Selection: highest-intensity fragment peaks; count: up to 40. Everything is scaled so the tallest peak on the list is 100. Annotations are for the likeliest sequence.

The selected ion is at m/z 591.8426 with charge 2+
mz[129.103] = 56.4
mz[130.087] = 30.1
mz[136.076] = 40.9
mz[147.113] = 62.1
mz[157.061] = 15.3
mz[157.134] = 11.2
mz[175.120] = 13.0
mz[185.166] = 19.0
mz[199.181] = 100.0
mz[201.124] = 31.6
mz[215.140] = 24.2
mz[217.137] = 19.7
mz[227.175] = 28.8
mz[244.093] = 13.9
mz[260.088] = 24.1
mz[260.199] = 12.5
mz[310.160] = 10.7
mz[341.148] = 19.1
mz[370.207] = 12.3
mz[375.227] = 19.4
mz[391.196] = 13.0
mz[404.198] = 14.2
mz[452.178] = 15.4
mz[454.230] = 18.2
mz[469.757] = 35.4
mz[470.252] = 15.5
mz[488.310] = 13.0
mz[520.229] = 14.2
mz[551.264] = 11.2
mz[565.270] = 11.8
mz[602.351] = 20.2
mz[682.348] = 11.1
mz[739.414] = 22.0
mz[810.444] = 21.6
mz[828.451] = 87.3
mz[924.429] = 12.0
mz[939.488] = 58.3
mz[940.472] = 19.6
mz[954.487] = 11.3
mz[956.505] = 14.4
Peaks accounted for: y1 (147.113), y3 (375.227), y4 (488.310), y7 (828.451), y8 (956.505), b2 (227.175), y1-H2O (129.103), y1-NH3 (130.087), y7-H2O (810.444), y8-NH3 (939.488), y8-H2O++ (469.757), y8-NH3++ (470.252), a2 (199.181), internal NE (244.093), internal PNE (341.148), internal PNEI (454.230)
Peptide matches:
1) LIQPNEILDK - confident, 98%
Modified residues: none; Molecular formula: C53H91N13O17; Mass error: +4.3 ppm; Cleavages seen: 5 of 9; Order not shown by the fragments: P4-E6, L8-D9

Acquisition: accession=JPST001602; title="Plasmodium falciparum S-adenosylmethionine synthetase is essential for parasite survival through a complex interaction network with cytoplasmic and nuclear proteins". Sample conditions: organism: Plasmodium falciparum; strain: NF54; extract: streptavidin pull-down of biotinylated proteins; method: nanoLC-MS/MS Orbitrap Exploris 480 DDA positive mode. The protein sample was treated with trypsin for digestion. Peptides were fragmented with HCD.